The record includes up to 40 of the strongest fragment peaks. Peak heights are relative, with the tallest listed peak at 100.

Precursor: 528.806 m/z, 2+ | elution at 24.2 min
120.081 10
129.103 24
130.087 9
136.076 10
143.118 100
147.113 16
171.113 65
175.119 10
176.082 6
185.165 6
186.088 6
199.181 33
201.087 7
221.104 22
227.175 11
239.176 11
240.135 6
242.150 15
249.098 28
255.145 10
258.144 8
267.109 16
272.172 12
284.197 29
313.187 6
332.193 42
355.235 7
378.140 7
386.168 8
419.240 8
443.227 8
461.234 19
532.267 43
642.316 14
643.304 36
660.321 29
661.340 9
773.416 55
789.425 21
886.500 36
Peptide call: AVILQAEGQK
How sure: firm
Calculated mass: 1055.5975 Da | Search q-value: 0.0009 | Measured neutral mass: 1055.597 Da
Annotation:
y1 147.113
y3 332.193
y4 461.234
y5 532.267
y7 773.416
y8 886.500
b2 171.113
b3 284.197
y1-H2O 129.103
y1-NH3 130.087
y2-NH3 258.144
y4-H2O 443.227
y6-H2O 642.316
y6-NH3 643.304
a2 143.118
internal GQ 186.088
internal IL-CO 199.181
internal AE 201.087
internal IL 227.175
internal LQ 242.150
internal LQA 313.187
internal ILQ 355.235
internal QAEG 386.168

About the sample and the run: Conditions of this sample: organism: Clostridium kluyveri-dominated enrichment culture; material: cell pellet; medium: mineral medium. Enzyme: trypsin. The fragmentation method was HCD, and the measurements were made on Q Exactive.